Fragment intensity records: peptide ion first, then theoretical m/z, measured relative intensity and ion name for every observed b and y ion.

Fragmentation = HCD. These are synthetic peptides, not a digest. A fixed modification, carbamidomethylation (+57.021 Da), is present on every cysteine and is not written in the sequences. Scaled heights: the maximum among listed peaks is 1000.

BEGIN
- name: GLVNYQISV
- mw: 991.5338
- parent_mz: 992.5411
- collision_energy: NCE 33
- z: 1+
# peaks
118.086, int 22 y1
171.113, int 515 b2
205.118, int 340 y2
270.181, int 675 b3
318.202, int 68 y3
384.224, int 543 b4
446.261, int 83 y4
547.287, int 1000 b5
609.324, int 24 y5
675.346, int 216 b6
788.430, int 112 b7
END

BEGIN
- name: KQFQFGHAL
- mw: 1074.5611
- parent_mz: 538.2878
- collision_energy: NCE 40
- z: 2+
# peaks
132.102, int 665 y1
203.139, int 313 y2
257.161, int 366 b2
340.198, int 1000 y3
397.219, int 534 y4
437.222, int 505 b7(2+)
532.288, int 185 b4
544.288, int 600 y5
672.346, int 179 y6
679.356, int 117 b5
736.378, int 943 b6
947.473, int 158 y8
END

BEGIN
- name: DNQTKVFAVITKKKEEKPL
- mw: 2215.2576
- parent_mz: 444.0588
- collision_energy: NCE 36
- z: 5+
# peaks
132.102, int 186 y1
229.155, int 1000 y2
230.077, int 88 b2
357.250, int 66 y3
358.136, int 22 b3
367.561, int 47 y9(3+)
372.219, int 31 y6(2+)
405.255, int 132 y10(3+)
436.266, int 90 y7(2+)
438.278, int 160 y11(3+)
459.183, int 30 b4
461.957, int 172 y12(3+)
486.292, int 67 y4
500.314, int 142 y8(2+)
510.980, int 169 y13(3+)
544.003, int 43 y14(3+)
550.837, int 605 y9(2+)
586.701, int 19 y15(3+)
607.379, int 577 y10(2+)
609.330, int 16 b11(2+)
615.335, int 41 y5
620.384, int 19 y16(3+)
656.914, int 254 y11(2+)
686.347, int 21 b6
692.432, int 239 y12(2+)
743.430, int 66 y6
765.966, int 56 y13(2+)
871.525, int 71 y7
999.620, int 19 y8
1100.667, int 21 y9
END

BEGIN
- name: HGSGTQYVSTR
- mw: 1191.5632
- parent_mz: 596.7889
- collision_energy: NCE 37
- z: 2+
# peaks
175.119, int 169 y1
195.088, int 763 b2
276.167, int 18 y2
282.120, int 65 b3
339.141, int 25 b4
363.199, int 113 y3
440.189, int 18 b5
462.267, int 86 y4
568.247, int 49 b6
625.330, int 130 y5
731.311, int 65 b7
753.389, int 77 y6
830.379, int 22 b8
854.437, int 67 y7
911.458, int 190 y8
917.411, int 10 b9
998.490, int 470 y9
1055.512, int 1000 y10
END